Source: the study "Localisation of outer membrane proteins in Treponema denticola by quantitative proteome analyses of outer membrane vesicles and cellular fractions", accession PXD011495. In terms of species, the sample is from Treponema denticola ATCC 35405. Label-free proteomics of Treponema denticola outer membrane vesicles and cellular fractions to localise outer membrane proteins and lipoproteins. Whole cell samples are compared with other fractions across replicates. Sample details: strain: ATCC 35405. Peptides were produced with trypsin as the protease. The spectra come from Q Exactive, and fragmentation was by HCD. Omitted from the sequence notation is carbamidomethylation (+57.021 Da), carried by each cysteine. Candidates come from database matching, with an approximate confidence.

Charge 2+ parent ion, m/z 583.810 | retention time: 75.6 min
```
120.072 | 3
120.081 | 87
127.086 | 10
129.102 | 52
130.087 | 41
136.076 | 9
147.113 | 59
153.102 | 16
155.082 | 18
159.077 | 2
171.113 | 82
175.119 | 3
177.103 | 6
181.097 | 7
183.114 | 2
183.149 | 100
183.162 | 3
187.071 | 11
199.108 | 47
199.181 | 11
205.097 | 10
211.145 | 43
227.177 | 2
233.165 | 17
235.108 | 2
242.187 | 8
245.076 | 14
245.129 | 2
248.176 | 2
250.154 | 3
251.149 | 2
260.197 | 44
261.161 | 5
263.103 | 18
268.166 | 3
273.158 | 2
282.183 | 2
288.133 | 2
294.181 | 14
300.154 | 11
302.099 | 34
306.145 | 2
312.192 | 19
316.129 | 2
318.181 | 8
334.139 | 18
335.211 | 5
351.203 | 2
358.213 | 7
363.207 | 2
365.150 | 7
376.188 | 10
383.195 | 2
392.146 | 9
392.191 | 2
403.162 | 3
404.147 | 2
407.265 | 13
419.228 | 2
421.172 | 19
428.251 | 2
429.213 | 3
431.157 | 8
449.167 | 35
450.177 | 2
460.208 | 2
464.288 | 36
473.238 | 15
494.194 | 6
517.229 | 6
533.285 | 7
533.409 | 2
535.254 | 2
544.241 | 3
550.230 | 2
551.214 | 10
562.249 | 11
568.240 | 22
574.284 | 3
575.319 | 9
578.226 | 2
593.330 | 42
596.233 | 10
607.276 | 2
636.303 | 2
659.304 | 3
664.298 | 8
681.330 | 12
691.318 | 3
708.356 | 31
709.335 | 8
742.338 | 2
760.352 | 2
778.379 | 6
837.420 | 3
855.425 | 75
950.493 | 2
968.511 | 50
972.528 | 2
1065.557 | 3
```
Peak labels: 120.081: imm(F), 129.102: y1-18, 130.087: y1-17, 147.113: y1, 159.077: int(EG-28), 171.113: a2, 177.103: int(GF-28), 181.097: b2-18, 183.149: int(PL-28), 187.071: int(EG), 199.108: b2, 205.097: int(GF), 211.145: int(PL), 233.165: int(LF-28), 235.108: int(FD-28), 242.187: y2-18, 245.076: int(DE), 260.197: y2, 261.161: int(LF), 263.103: int(FD), 294.181: b3-18, 302.099: int(DEG), 312.192: b3, 316.129: int(EGF-18), 318.181: int(GFL), 334.139: int(EGF), 358.213: int(PLF), 376.188: int(LFD), 392.146: int(FDE), 407.265: y3, 449.167: int(FDEG), 464.288: y4, 473.238: int(PLFD), 533.285: y9(2+), 574.284: b5, 575.319: y5-18, 593.330: y5, 659.304: int(PLFDEG), 708.356: y6, 742.338: b7-18, 760.352: b7, 837.420: y7-18, 855.425: y7, 950.493: y8-18, 968.511: y8, 1065.557: y9
Candidates, best first:
1. TPLFDEGFLK (0.99)
Elemental formula: C56H83N11O16
Calculated mass: 1165.6019 Da
Bond coverage: 9 of 9
Precursor neutral mass: 1165.605 Da